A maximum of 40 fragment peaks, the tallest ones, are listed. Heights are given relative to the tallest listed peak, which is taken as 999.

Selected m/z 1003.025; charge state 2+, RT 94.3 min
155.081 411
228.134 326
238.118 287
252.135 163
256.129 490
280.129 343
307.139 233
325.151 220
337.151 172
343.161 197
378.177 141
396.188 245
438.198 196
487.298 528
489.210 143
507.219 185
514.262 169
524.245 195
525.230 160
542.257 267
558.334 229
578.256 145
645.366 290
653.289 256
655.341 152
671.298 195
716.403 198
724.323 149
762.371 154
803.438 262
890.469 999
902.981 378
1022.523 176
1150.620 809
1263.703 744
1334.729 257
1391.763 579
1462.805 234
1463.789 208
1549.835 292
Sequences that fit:
1) (+42.01)-GTPGTSAGALFLSSASAPSRK, 0.99
Mods: acetylation on the N-terminus | Molecular formula: C86H141N25O30 | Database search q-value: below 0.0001 | Source protein: Splicing factor ESS-2 homolog (Ess2, O70279) | Location: 2-22 | Organism: Mus musculus | Neutral mass: 2004.035 Da | Stretches of unproven order: G1-T2, P3-T5, F11-L12, P18-K21
Fragment assignments:
155.081 411 int(PG)
228.134 326 n/a
238.118 287 int(TPG-H2O)
252.135 163 n/a
256.129 490 int(TPG)
280.129 343 b3-H2O
307.139 233 n/a
325.151 220 n/a
337.151 172 b4-H2O
343.161 197 int(PGTS)
378.177 141 n/a
396.188 245 n/a
438.198 196 b5-H2O
487.298 528 y4
489.210 143 n/a
507.219 185 n/a
514.262 169 n/a
524.245 195 n/a
525.230 160 b6-H2O
542.257 267 n/a
558.334 229 y5
578.256 145 n/a
645.366 290 y6
653.289 256 b8-H2O
655.341 152 n/a
671.298 195 b8
716.403 198 y7
724.323 149 b9-H2O
762.371 154 n/a
803.438 262 y8
890.469 999 y9
902.981 378 y19^2
1022.523 176 n/a
1150.620 809 y11
1263.703 744 y12
1334.729 257 n/a
1391.763 579 y14
1462.805 234 y15
1463.789 208 n/a
1549.835 292 y16

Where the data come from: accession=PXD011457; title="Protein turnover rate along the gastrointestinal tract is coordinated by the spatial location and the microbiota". organism=Mus musculus. The sample: fraction: SAX fraction pH 11. Protease: trypsin. These are HCD spectra.